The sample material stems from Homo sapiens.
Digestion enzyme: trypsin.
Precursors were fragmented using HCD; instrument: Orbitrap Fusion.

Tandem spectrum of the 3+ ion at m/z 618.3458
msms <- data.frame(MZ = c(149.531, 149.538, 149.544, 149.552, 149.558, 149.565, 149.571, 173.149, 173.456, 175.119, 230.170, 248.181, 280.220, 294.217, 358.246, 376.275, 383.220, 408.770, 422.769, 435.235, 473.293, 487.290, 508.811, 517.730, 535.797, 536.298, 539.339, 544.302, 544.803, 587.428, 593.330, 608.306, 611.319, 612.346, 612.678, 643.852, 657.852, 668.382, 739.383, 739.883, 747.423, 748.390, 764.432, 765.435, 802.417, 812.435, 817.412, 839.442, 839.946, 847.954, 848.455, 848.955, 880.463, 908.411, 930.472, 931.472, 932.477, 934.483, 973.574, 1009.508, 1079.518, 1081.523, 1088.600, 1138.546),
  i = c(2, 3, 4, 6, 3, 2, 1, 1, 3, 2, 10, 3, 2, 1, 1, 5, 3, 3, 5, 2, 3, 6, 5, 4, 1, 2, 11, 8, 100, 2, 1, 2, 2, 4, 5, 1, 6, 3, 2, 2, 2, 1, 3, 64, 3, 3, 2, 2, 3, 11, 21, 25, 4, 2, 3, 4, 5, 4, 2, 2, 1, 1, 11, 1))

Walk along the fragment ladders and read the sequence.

For the precursor at m/z 618.3458 in charge state 3+, the neutral mass is 1852.016 Da.

In the y series, reading runs from the C-terminus and begins at water plus a proton (19.018):
y1 376.275: +357.257 = K(+229.16)
y2 539.339: +163.064 = Y
y3 668.382: +129.043 = E
y4 765.435: +97.053 = P
y5 880.463: +115.028 = D
y6 1009.508: +129.045 = E
y7 1138.546: +129.038 = E
Final y -> MH+: 714.48 = a gap (could be K(+229.16) + Q, after taking off the terminal +229.16, in either order)

b ladder from the N-terminus, baseline proton = 1.007:
b1 587.428: +586.421 = K(+229.16) with the terminal +229.16
b ion 973.574: +386.146 = residues left unassigned
b ion 1088.600: +115.026 = D

Joining the ladders at b 587.428 and y 1138.546: 128.06 = Q

The peptide in the match is (tmt)-K(tmt)QEEDPEYK(tmt), at 1852.019 Da by calculation.

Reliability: firm
Fragment annotation: 376.275 y1 | 539.339 y2 | 668.382 y3 | 765.435 y4 | 383.220 y4++ | 880.463 y5 | 1009.508 y6 | 1138.546 y7 | 587.428 b1 | 294.217 b1++ | 358.246 b2++ | 422.769 b3++ | 973.574 b4 | 487.290 b4++ | 1088.600 b5 | 544.803 b5++ | 593.330 b6++ | 657.852 b7++ | 739.383 b8++ | 747.423 y4-H2O | 535.797 b5-H2O++ | 612.346 parent-H2O+++ | 612.678 parent-NH3+++ | 230.170 tag ion | 536.298 b5-H2O++ isotope | 739.883 b8++ isotope